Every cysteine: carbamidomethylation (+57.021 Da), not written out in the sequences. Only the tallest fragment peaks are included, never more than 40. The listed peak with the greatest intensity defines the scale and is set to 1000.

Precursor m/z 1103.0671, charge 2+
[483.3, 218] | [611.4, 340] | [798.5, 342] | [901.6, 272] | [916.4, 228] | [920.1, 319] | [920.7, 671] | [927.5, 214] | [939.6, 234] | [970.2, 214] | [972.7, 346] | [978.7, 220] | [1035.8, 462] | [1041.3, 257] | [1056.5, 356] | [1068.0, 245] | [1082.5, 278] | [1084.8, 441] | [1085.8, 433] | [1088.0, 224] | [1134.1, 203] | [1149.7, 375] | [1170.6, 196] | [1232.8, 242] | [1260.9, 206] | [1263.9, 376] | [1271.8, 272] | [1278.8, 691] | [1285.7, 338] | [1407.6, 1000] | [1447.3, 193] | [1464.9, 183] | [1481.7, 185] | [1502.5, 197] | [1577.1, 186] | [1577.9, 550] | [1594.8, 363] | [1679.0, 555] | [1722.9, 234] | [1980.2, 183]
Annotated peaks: 483.3 [y4], 611.4 [y5], 920.7 [y8], 1035.8 [y9], 1149.7 [y10], 1278.8 [y11], 1407.6 [y12], 1577.9 [y14], 1679.0 [y15], 1068.0 [y19(2+)], 798.5 [b8], 927.5 [b9], 1056.5 [b10], 1170.6 [b11], 1285.7 [b12], 1481.7 [b14], 1594.8 [b15], 1722.9 [b16], 1980.2 [b18], 1464.9 [b14-17]
Possible peptides:
#1 AIQDVTGLEENDPVIQAWAK[Label:13C(6)15N(2)] (0.99)
Modifications: a heavy SILAC label on K20; Elemental formula: C91[13C]6H153N23[15N]2O33; Calculated mass: 2204.1205 Da; Mass error: -0.4 ppm; Backbone bonds with an ion: 12 of 19; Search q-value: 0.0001; Protein match: nitric oxide dioxygenase (NWMN_0175, A0A0H3K6G1); Residues: 105-124; Taxon: Staphylococcus aureus; Neutral mass: 2204.120 Da

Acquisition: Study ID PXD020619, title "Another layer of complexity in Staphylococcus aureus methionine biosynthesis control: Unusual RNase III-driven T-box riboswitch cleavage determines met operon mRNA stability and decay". Origin (species): Staphylococcus aureus subsp. aureus str. Newman. Sample details: strain: Newman; material: cells; medium: chemically defined medium without methionine; treatment: methionine addition after methionine deprivation; dose: 10 mM methionine. The peptides come from proteins digested with trypsin. Fragments were measured at unit resolution, so match them within 0.5 m/z.